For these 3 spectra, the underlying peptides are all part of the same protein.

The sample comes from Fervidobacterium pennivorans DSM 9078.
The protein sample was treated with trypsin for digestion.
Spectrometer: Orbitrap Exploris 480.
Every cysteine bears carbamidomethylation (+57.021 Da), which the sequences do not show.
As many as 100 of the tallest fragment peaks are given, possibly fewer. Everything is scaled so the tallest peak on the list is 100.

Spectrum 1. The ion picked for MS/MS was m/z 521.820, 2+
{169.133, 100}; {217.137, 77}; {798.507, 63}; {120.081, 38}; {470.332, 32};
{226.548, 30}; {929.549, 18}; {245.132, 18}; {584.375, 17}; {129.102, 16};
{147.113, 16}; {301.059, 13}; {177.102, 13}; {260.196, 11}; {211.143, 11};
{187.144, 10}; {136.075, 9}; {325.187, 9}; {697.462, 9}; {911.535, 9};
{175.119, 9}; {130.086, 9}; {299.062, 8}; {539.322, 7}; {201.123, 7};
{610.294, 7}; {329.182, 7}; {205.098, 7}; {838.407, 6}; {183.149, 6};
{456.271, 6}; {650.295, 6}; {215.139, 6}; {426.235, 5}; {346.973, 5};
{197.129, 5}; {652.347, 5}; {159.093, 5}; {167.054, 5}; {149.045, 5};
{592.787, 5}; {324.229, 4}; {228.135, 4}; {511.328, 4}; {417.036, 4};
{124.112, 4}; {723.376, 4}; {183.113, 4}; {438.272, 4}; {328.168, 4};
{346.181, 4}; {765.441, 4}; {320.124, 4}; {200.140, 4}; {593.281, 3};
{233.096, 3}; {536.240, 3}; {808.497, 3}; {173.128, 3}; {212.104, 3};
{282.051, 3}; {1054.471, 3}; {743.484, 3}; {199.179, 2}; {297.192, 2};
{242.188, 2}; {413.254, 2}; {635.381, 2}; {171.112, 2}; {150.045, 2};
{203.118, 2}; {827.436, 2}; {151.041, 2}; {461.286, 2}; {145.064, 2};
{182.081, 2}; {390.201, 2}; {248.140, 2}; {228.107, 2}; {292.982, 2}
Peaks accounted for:
147.113	y1 +K
260.196	y2 +I
470.332	y4 +PI
584.375	y5 +N
697.462	y6 +L
798.507	y7 +T
929.549	y8 +M
245.132	b2 +LM
346.181	b3 +T
129.102	y1-18
130.086	y1-17
242.188	y2-18
911.535	y8-18
456.271	y8-18^2
328.168	b3-18
652.347	b6-18
217.137	a2
324.229	internal-PII
325.187	internal-LNP
329.182	internal-TLN
426.235	internal-TLNP
438.272	internal-LNPI
Proposed peptide: LMTLNPIIK, 0.99

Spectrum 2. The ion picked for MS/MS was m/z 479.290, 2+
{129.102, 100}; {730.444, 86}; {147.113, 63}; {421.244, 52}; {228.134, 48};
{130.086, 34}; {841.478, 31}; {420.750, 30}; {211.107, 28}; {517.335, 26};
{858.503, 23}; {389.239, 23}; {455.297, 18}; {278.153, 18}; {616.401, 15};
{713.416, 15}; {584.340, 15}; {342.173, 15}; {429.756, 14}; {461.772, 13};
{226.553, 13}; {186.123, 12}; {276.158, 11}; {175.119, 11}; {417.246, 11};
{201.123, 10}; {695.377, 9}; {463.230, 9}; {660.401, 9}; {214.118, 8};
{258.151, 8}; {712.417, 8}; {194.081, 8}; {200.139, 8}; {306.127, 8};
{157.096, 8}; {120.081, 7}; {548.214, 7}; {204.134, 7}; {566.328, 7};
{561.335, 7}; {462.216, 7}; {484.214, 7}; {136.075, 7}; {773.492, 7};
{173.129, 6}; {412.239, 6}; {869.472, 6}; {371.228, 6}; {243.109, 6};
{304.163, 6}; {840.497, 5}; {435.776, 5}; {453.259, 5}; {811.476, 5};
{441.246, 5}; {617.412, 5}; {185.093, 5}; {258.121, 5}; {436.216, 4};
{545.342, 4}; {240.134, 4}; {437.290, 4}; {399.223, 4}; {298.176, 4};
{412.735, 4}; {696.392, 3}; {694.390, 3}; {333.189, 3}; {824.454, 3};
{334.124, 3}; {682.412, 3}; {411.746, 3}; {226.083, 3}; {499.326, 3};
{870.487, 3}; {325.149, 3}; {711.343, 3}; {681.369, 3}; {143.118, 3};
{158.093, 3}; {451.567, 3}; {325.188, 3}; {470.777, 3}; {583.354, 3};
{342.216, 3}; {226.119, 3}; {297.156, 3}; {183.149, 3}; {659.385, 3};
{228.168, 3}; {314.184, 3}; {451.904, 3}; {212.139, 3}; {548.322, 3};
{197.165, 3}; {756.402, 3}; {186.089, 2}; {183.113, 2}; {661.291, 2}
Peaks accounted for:
147.113	y1 +K
276.158	y2 +E
389.239	y3 +L
517.335	y4 +K
616.401	y5 +V
730.444	y6 +N
858.503	y7 +Q
429.756	y7^2
228.134	b2 +VQ
342.173	b3 +N
441.246	b4 +V
811.476	b7 +KLE
129.102	y1-18
130.086	y1-17
371.228	y3-18
499.326	y4-18
713.416	y6-17
840.497	y7-18
841.478	y7-17
420.750	y7-18^2
421.244	y7-17^2
211.107	b2-17
325.149	b3-17
200.139	a2
314.184	a3
470.777	precursor-17^2
186.123	internal-NV-28
214.118	internal-NV
243.109	internal-QN
455.297	internal-NVKL
Proposed peptide: VQNVKLEK, 0.99

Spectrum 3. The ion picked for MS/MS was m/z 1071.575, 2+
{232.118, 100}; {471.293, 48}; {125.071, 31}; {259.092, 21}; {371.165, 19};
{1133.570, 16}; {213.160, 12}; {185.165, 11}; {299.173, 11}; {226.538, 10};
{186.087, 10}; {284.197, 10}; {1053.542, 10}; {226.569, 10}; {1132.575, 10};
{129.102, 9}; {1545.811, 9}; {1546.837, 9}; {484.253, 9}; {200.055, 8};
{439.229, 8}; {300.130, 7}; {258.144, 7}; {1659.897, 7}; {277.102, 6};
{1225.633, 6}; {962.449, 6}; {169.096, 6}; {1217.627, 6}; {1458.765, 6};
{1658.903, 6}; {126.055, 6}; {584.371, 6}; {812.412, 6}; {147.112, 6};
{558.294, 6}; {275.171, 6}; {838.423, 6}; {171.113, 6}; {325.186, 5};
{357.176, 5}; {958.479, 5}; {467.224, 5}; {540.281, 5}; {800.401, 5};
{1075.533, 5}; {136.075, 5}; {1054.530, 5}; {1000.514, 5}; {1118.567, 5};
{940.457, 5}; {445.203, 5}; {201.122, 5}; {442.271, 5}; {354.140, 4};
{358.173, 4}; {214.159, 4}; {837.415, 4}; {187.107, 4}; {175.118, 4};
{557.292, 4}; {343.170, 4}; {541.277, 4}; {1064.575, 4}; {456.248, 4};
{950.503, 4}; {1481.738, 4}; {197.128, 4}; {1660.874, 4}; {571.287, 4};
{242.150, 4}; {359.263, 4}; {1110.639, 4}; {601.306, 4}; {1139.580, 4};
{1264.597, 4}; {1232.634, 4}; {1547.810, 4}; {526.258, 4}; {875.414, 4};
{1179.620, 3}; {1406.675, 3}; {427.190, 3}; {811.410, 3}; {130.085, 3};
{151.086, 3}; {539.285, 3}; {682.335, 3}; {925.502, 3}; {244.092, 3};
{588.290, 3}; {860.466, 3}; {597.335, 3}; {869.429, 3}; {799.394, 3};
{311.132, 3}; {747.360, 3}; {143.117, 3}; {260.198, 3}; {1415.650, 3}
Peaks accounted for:
147.112	y1 +K
275.171	y2 +Q
471.293	y4 +PV
584.371	y5 +I
1118.567	y9
1217.627	y10 +V
1458.765	y13 +GAI
1545.811	y14 +S
1658.903	y15 +I
186.087	b2 +GQ
300.130	b3 +N
371.165	b4 +A
484.253	b5 +I
597.335	b6 +I
812.412	b9 +SGA
925.502	b10 +I
129.102	y1-18
130.085	y1-17
258.144	y2-17
354.140	b4-17
467.224	b5-17
343.170	a4
242.150	internal-GAI
284.197	internal-AIV
299.173	internal-NAI
325.186	internal-PVQ
1659.897	y15+i
Proposed peptide: GQNAIISGAIVEEFEIPVQK, 0.99

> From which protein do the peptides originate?
5'-nucleotidase/2',3'-cyclic phosphodiesterase-like hydrolase (Ferpe_1001, H9UC67).

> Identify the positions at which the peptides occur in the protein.
VQNVKLEK (291-298), GQNAIISGAIVEEFEIPVQK (479-498), LMTLNPIIK (560-568).

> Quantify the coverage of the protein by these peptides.
The coverage comes to 37 of 599 residues, or 6%.